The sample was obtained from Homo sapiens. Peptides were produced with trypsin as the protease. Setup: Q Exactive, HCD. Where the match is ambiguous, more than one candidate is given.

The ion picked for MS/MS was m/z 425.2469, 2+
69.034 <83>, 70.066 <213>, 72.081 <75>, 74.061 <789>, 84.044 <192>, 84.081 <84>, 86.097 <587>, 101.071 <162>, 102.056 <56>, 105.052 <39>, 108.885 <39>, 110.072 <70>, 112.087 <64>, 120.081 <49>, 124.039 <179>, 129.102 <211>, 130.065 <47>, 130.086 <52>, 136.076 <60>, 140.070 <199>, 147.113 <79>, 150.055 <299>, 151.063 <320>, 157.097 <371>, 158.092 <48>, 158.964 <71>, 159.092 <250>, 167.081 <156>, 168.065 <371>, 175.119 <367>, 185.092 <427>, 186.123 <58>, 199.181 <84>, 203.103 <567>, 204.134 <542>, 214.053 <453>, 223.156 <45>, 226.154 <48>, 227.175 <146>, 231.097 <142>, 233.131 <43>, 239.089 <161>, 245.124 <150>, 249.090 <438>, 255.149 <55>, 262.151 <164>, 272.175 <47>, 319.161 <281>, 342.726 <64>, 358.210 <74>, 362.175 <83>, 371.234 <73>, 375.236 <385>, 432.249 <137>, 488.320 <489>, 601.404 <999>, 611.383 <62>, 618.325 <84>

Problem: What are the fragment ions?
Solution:
| m/z | ion |
|---|---|
| 175.119 | y1 +R |
| 262.151 | y2 +S |
| 375.236 | y3 +L |
| 488.320 | y4 +L |
| 601.404 | y5 +L |
| 249.090 | b2 +TM(ox) |
| 362.175 | b3 +L |
| 158.092 | y1-NH3 |
| 245.124 | y2-NH3 |
| 358.210 | y3-NH3 |
| 185.092 | b2-CH4SO |
| 74.061 | a1 |
| 86.097 | immonium L/I |
| 112.087 | immonium R-NH3 |

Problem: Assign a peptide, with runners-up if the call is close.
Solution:
  TM(ox)LLLSR [0.99]

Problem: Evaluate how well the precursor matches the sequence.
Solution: Expected m/z 425.2468; deviation +0.3 ppm.

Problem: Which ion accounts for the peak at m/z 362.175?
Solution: m/z 362.175 is identified as b3, representing the first 3 residues (TML), charge 1+.